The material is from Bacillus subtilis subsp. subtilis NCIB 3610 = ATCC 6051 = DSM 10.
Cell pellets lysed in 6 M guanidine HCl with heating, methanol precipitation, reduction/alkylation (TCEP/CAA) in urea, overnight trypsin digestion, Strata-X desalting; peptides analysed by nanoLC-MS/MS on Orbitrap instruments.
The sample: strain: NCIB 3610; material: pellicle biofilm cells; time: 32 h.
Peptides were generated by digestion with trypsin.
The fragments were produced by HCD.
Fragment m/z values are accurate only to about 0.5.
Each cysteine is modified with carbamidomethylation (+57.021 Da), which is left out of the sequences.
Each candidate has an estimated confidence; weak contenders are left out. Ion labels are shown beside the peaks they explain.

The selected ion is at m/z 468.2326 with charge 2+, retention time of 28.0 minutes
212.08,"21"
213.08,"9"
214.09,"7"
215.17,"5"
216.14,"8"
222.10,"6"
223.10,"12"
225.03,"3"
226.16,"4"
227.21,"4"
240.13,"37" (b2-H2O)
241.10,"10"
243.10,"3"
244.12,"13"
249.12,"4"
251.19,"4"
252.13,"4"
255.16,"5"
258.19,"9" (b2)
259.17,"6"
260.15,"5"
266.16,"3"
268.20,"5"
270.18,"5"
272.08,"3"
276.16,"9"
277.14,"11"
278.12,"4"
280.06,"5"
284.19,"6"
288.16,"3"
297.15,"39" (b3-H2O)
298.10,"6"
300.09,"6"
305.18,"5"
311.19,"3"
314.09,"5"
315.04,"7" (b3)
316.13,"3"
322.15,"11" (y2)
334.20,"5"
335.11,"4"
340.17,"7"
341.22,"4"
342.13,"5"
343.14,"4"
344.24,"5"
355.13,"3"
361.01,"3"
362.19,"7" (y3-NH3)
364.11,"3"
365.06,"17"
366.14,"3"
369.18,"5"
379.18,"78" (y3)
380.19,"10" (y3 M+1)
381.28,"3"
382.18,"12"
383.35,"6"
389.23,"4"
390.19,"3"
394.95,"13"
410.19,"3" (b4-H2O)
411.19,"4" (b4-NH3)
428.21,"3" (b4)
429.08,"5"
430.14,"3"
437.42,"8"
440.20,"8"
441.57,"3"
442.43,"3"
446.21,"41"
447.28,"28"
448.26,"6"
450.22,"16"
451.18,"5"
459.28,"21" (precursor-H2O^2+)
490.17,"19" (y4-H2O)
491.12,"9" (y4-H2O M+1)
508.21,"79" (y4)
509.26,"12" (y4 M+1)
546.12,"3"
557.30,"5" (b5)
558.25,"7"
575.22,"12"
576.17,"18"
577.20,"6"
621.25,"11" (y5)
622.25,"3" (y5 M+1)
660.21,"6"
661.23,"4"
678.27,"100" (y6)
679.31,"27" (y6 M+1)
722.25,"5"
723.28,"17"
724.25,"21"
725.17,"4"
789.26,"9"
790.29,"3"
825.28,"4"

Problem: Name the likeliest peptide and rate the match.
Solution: EQGLEGFR
Conf.: 0.99

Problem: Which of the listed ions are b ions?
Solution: b2, b3, b4 and b5.

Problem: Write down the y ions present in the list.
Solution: y2, y3, y4, y5 and y6.

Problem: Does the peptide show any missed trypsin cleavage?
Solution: The peptide contains none.